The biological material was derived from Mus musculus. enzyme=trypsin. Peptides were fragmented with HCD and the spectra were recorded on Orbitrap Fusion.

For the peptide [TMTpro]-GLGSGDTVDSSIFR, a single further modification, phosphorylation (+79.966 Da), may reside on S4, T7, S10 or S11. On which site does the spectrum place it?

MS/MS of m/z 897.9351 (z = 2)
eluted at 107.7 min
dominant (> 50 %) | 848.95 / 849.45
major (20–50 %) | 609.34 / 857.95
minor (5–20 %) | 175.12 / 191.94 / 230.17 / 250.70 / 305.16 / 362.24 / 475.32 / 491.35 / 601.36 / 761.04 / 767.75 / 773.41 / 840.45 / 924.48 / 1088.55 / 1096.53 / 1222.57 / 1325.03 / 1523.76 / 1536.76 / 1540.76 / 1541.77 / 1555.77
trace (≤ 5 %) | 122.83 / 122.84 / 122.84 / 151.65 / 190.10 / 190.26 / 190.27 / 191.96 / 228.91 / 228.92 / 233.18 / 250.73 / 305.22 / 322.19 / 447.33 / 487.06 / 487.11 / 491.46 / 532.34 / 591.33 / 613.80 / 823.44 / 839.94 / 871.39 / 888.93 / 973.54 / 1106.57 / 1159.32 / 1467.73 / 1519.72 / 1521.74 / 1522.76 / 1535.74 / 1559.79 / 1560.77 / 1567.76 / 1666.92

site: S4 | peptide: [TMTpro]-GLGS[Phospho]GDTVDSSIFR. Take b6 at 871.39, y8 at 924.48 and y10 at 1096.53: this evidence fits S4 and not T7. A fit to y5 at 609.34, y8 at 924.48 and y10 at 1096.53 is obtained with S4 and not with S10. Checked against y5 at 609.34, y8 at 924.48 and y10 at 1096.53: S4 fits, no fit for S11.

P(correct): 99%
Fragment assignments: precursor-H3PO4^2+i = 849.45 | precursor-H3PO4^2 = 848.95 | y5 = 609.34 | y8 = 924.48 | y1 = 175.12 | b1 = 362.24 | y2-NH3 = 305.16 | y10 = 1096.53 | b2 = 475.32 | b4-H3PO4 = 601.36 | b6-H3PO4 = 773.41 | y12-H3PO4 = 1222.57 | b9-H3PO4 = 1088.55 | a2 = 447.33 | y7 = 823.44 | precursor-H2O^2 = 888.93 | y2 = 322.19 | y5-H2O = 591.33 | b8-H3PO4 = 973.54 | b3 = 532.34 | b6 = 871.39 | whole tag = 305.22